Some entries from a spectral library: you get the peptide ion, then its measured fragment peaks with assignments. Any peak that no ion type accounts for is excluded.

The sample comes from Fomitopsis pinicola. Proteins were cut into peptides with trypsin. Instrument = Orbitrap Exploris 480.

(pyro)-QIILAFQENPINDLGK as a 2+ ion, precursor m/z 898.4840
120.081 [0.671] imm(F)
129.102 [0.251] y1-H2O
147.113 [0.176] y1
185.129 [0.133] internal LA
204.135 [0.450] y2
310.213 [0.133] a3
317.219 [0.119] y3
338.207 [0.866] b3
423.297 [0.183] a4
432.247 [0.145] y4
440.216 [0.244] internal PIND
451.291 [1.000] b4
454.227 [0.135] internal ENPI
522.328 [0.421] b5
546.292 [0.290] y5
756.429 [0.789] y7
870.468 [0.445] y8
999.521 [0.405] y9
1127.560 [0.268] y10
1274.629 [0.453] y11
1345.666 [0.208] y12
Est. probability: 99%

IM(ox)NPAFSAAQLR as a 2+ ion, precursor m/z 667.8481
120.081 [0.575] imm(F)
175.119 [0.640] y1
261.126 [0.348] b2
375.173 [0.165] b3
645.369 [0.303] y6
792.425 [0.308] y7
863.482 [0.178] y8
960.527 [1.000] y9
1074.575 [0.628] y10
Est. probability: 99%